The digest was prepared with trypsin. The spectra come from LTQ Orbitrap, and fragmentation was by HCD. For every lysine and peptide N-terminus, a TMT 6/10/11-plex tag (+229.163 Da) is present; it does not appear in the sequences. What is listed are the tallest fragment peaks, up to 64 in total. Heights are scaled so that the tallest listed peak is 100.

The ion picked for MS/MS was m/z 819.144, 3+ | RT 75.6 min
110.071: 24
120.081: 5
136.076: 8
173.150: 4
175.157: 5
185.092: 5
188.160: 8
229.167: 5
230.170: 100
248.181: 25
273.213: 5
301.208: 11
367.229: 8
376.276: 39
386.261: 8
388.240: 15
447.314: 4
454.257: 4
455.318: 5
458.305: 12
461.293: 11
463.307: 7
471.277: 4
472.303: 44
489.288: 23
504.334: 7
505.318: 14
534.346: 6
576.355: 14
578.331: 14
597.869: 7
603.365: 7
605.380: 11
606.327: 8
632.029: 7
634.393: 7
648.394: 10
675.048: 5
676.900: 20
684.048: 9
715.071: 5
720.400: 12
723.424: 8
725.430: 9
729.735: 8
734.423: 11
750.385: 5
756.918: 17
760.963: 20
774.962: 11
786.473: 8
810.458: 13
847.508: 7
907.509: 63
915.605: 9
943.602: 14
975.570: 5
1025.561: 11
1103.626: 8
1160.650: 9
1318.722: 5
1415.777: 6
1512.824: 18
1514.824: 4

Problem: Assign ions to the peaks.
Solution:
376.276	y(1) +K
505.318	y(2) +E
576.355	y(3) +A
723.424	y(4) +F
810.458	y(5) +S
907.509	y(6) +P
454.257	y(6)(2+)
1103.626	y(8) +PV
1160.650	y(9) +G
1318.722	y(11) +GT
1415.777	y(12) +P
1512.824	y(13) +P
756.918	y(13)(2+)
301.208	b(1) +A
388.240	b(2) +S
489.288	b(3) +T
943.602	b(5) +PK
472.303	b(5)(2+)
597.869	b(8)(2+) +PPG
648.394	b(9)(2+) +T
676.900	b(10)(2+) +G
725.430	b(11)(2+) +P
774.962	b(12)(2+) +V
471.277	b(3)-18
273.213	a(1)
461.293	a(3)
915.605	a(5)
185.092	internal PS
455.318	internal PK
120.081	Imm-F
230.170	whole tag

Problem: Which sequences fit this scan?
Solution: ASTPKPPGTGPVPSFAEK
How sure: 0.99

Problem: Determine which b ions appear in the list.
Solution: b1, b2, b3, b5, b8, b9, b10, b11 and b12.

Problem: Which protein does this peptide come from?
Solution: ATP-dependent DNA helicase Q4 (RECQL4, O94761), residues 137 to 154.

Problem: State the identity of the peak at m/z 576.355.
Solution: m/z 576.355 = y(3); the last 3 residues (AEK), charge 1+.